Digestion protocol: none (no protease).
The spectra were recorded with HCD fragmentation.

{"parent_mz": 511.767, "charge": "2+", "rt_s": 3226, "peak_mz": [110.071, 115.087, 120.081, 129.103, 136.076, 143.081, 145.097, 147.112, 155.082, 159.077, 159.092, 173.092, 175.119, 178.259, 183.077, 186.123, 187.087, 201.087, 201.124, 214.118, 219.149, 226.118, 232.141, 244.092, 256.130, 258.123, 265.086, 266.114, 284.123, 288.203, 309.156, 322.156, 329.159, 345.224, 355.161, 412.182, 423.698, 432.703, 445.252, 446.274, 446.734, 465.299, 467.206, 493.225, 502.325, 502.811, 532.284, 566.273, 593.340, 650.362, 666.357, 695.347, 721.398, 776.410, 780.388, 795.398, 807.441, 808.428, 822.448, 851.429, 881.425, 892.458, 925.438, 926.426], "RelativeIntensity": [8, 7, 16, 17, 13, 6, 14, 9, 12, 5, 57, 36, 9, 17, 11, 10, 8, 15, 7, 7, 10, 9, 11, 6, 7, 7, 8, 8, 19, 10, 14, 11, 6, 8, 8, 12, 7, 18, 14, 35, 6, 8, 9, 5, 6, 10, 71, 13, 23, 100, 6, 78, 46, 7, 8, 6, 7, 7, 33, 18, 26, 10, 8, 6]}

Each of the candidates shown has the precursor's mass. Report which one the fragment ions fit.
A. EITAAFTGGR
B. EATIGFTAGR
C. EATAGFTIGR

EATAGFTIGR (C). Matched b and y ions: 3 for A, 5 for B and 9 for C.

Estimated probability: 99%
Labelled peaks: imm. F = 120.081 | a2 = 173.092 | y1 = 175.119 | b2-H2O = 183.077 | b2 = 201.087 | y2 = 232.141 | b3-H2O = 284.123 | y3 = 345.224 | b4-H2O = 355.161 | b5-H2O = 412.182 | y4 = 446.274 | y5 = 593.340 | y6 = 650.362 | y7 = 721.398 | y8 = 822.448